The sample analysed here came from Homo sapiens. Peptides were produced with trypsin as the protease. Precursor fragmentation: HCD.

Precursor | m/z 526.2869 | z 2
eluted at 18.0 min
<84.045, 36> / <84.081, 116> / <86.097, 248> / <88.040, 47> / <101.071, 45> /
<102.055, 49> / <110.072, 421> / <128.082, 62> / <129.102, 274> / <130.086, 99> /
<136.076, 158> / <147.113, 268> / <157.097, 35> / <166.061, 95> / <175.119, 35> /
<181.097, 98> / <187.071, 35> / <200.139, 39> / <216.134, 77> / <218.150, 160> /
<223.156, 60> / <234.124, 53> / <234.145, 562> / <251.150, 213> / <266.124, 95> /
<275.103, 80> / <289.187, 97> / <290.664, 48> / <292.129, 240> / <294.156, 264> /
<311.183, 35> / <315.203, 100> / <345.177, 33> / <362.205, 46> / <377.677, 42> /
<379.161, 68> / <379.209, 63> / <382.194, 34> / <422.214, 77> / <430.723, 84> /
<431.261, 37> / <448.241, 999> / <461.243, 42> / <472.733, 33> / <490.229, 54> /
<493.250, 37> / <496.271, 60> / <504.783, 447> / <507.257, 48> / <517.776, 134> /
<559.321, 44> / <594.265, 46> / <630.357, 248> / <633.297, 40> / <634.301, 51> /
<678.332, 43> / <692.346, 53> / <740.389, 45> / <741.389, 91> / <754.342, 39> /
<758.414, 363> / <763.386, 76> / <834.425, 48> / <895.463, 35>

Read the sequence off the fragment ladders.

The precursor m/z of 526.2869 at charge 2+ translates to a neutral mass of 1050.559 Da.

y-ion ladder, read starting at the C-terminus, from H2O plus a proton (19.018):
y1 147.113: +128.095 = K
y2 218.150: +71.037 = A
y3 289.187: +71.037 = A
y5 431.261: +142.074 = maybe A + A
y6 559.321: +128.060 = Q
y7 630.357: +71.036 = A
y8 758.414: +128.057 = Q
Last y ion to whole peptide (MH+): 293.15 = perhaps H + R (order unknown)

The b series is read from the N-terminus and starts from a proton (1.007):
b? 157.097: +156.090 = perhaps R, or G + V (order unknown)
b? 294.156: +137.059 = H
b? 422.214: +128.058 = Q
b? 493.250: +71.036 = A
b? 692.346: +199.096 = perhaps A + Q (order unknown)
b? 763.386: +71.040 = A
b? 834.425: +71.039 = A
Gap between the last b ion and the whole peptide (MH+, less water): 199.13 = perhaps A + K (order unknown)

The complement of y 431.261 lies 71.03 from b 692.346: A

Partial sequence: (156.090 Da)HQAQAAAAK.

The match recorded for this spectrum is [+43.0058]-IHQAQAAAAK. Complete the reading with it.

Gap 156.090 -> [+43.0058]-I (156.090)
Its calculated mass is 1050.557 Da, and the precursor gives 1050.559.

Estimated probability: 0.99
Annotated peaks: imm Q-NH3 = 84.045, imm K-NH3 = 84.081, imm L/I = 86.097, imm Q = 101.071, imm H = 110.072, a1 = 129.102, y1-NH3 = 130.086, y1 = 147.113, b1 = 157.097, y2-H2O = 200.139, y5^2+ = 216.134, y2 = 218.150, int HQ = 266.124, y3 = 289.187, b2 = 294.156, b7^2+ = 382.194, b3 = 422.214, y5 = 431.261, y9^2+ = 448.241, b4 = 493.250, precursor-NH3^2+ = 517.776, y6 = 559.321, y7 = 630.357, b6 = 692.346, y8-NH3 = 741.389, y8 = 758.414, b7 = 763.386, b8 = 834.425